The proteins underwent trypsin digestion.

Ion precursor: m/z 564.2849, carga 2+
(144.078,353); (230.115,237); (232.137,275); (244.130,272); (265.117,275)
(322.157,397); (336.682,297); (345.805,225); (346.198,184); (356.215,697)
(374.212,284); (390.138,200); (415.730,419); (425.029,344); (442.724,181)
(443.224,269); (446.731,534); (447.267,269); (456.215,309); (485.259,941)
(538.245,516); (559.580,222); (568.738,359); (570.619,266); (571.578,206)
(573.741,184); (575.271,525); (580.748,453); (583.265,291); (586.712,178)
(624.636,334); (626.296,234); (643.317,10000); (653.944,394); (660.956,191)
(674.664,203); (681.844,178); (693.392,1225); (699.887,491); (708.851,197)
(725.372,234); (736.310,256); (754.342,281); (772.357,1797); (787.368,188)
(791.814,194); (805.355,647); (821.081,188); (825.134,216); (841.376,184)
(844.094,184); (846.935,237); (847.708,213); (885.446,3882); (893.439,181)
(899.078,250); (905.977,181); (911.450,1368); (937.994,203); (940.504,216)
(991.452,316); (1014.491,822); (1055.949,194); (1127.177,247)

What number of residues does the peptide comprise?
It contains 10 residues.

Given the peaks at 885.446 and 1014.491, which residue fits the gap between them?
Difference 129.045, in line with glutamate (E) (residue mass 129.043).

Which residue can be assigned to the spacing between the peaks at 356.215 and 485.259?
Observed 129.044, residue mass 129.043, matched to glutamate (E).

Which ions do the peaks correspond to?
ion	m/z
y2	232.14
y5-NH3^2+	265.12
y6^2+	322.16
b3	356.22
y8^2+	443.22
b4	485.26
y6-NH3	626.30
y6	643.32
y7-H2O	754.34
y7	772.36
y8	885.45
y9	1014.49

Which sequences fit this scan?
IELEPGQEGR
How sure: firm
Alternative assignments: nothing close

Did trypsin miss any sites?
Missed sites: 0.

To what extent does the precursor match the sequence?
The error is -5.9 ppm, given a calculated m/z of 564.2882.